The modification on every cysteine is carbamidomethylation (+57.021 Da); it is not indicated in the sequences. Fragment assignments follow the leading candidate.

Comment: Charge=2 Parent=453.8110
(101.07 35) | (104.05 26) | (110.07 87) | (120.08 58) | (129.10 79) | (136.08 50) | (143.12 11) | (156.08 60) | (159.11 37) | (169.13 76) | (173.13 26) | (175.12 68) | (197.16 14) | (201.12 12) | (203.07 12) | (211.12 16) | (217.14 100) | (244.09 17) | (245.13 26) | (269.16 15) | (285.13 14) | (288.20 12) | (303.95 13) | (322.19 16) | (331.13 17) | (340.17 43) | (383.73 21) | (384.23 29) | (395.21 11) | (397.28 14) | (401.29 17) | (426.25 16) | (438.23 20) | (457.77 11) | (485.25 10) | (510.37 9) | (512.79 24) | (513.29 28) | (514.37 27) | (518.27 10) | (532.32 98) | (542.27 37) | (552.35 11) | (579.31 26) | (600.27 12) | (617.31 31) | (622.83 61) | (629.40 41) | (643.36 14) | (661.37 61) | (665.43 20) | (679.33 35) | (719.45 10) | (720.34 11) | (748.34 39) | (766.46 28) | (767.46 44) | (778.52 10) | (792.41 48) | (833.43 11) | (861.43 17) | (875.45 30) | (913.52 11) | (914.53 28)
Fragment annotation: 156.08 = y1 | 269.16 = y2 | 552.35 = y5 | 665.43 = y6 | 778.52 = y7 | 110.07 = imm. H
Match: KLLVALLH
Reliability: 90%
PTMs: none | Molecular formula: C44H79N11O9 | Share of listed intensity explained: 11% | Organism: Mus musculus | Residues whose order the peaks leave open: V4-L6

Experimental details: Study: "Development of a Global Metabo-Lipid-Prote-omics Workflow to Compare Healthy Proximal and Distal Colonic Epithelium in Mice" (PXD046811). The specimen is from Mus musculus. Sample conditions: genotype: wild type; health: healthy. Protease used: trypsin. Instrument: Q Exactive HF-X; fragmentation: HCD.